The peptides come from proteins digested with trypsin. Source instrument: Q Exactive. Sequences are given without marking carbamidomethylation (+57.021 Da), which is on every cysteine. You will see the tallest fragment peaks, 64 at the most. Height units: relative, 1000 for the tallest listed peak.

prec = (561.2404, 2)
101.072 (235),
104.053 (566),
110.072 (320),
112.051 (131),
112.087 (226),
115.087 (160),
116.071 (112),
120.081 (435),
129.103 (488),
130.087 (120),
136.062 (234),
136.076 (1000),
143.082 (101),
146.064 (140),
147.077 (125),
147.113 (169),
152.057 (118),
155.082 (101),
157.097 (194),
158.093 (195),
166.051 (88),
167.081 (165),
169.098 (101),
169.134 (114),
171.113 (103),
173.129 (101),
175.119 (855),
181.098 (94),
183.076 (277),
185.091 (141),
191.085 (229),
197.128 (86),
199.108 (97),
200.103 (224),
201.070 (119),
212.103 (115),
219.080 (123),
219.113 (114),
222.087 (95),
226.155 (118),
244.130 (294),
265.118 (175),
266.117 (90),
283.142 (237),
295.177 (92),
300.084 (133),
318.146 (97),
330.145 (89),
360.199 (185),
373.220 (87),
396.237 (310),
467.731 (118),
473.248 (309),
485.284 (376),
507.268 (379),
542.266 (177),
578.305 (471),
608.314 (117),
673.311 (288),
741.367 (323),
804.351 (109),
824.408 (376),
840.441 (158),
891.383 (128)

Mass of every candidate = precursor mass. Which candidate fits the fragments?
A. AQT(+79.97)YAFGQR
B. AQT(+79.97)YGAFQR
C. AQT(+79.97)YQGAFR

The answer is A. The number of matched b and y ions is 6 for A, 4 for B and 4 for C.

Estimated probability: 0.99
Peak assignments: 175.119 -> y_1, 360.199 -> y_3, 507.268 -> y_4, 578.305 -> y_5, 741.367 -> y_6, 200.103 -> b_2, 158.093 -> y_1-NH3, 824.408 -> y_7-H3PO4, 183.076 -> b_2-NH3, 283.142 -> b_3-H3PO4, 101.072 -> Imm-Q, 112.087 -> Imm-R-NH3, 120.081 -> Imm-F, 136.076 -> Imm-Y